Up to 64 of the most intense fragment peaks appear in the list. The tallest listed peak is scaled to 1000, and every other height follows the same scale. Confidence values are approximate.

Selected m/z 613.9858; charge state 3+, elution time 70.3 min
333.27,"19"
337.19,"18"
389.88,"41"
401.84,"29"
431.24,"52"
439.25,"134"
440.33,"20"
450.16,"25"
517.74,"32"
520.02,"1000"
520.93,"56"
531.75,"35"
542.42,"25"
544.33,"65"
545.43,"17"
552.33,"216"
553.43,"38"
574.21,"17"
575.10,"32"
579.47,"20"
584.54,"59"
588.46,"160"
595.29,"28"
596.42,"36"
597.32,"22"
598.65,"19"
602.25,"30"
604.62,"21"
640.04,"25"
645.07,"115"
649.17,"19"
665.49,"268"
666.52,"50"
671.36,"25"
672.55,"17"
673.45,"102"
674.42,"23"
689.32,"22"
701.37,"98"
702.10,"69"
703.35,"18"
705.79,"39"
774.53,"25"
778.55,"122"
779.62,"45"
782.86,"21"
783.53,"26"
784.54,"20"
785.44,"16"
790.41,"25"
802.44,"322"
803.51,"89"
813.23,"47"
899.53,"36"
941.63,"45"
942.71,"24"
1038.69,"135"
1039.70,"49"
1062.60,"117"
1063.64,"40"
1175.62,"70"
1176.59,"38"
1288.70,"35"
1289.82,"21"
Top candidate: MEAVIEEPYILIYEK
Certainty: very high
Modifications: none | Elemental formula: C86H134N16O26S | Monoisotopic mass: 1838.9376 Da | Intensity explained: 82% | Bond coverage: 10 of 14 | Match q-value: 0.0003 | Measured neutral mass: 1838.936 Da | Order not fixed by the main ion series: M1-E2, A3-V4, Y13-K15
Annotated peaks: 389.88 -> y6++ | 401.84 -> b7++ | 431.24 -> b4 | 439.25 -> y3 | 440.33 -> y3 M+1 | 520.02 -> y8++ | 544.33 -> b5 | 545.43 -> b5 M+1 | 552.33 -> y4 | 553.43 -> y4 M+1 | 584.54 -> y9++ | 588.46 -> b10++ | 645.07 -> b11++ | 665.49 -> y5 | 666.52 -> y5 M+1 | 673.45 -> b6 | 674.42 -> b6 M+1 | 701.37 -> b12++ | 778.55 -> y6 | 779.62 -> y6 M+1 | 790.41 -> y13++ | 802.44 -> b7 | 803.51 -> b7 M+1 | 899.53 -> b8 | 941.63 -> y7 | 942.71 -> y7 M+1 | 1038.69 -> y8 | 1039.70 -> y8 M+1 | 1062.60 -> b9 | 1063.64 -> b9 M+1 | 1175.62 -> b10 | 1176.59 -> b10 M+1 | 1288.70 -> b11 | 1289.82 -> b11 M+1

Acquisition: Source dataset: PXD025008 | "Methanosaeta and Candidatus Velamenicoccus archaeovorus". Proteolysis: trypsin. The peptide ions were fragmented by CID; the mass spectrometer was LTQ Orbitrap Velos. Fragment tolerance: 0.5 m/z.